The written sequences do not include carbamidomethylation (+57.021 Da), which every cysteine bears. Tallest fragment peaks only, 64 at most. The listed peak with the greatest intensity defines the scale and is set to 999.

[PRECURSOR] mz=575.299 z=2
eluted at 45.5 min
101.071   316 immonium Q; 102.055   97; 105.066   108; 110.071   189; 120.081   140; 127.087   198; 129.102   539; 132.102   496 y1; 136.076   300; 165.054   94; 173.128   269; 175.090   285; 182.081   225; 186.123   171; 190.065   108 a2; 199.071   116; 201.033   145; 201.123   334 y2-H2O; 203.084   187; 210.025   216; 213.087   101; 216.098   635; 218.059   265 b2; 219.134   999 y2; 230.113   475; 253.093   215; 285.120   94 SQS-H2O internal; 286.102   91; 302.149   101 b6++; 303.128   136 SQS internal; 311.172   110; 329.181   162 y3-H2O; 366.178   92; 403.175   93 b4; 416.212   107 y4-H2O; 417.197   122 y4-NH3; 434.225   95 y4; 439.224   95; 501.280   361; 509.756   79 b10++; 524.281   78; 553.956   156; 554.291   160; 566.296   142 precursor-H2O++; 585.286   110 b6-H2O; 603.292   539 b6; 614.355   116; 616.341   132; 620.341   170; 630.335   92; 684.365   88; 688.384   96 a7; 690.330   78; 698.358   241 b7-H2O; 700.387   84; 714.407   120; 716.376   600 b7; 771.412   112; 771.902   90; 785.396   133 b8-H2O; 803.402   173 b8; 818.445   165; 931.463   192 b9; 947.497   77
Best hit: GCGKTVISQSL, 0.99
PTMs: only the fixed ones; Molecular formula: C47H84N14O17S; Calculated monoisotopic mass: 1148.5860 Da; Backbone bonds with an ion: 7 of 10; Protein match: V-type proton ATPase catalytic subunit A (ATP6V1A, P38606); Taxon: Homo sapiens; Residues the ladder does not order: G1-C2, G3-K4, T5-V6

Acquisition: Biological source: Homo sapiens. Sample details: material: prefrontal cortex, sarkosyl-insoluble filament extract; clinical group: FTLD-TDP type C; extract: sarkosyl-insoluble, chymotrypsin digest; fraction: 2. The protease here was chymotrypsin. Measured on Q Exactive Plus (HCD).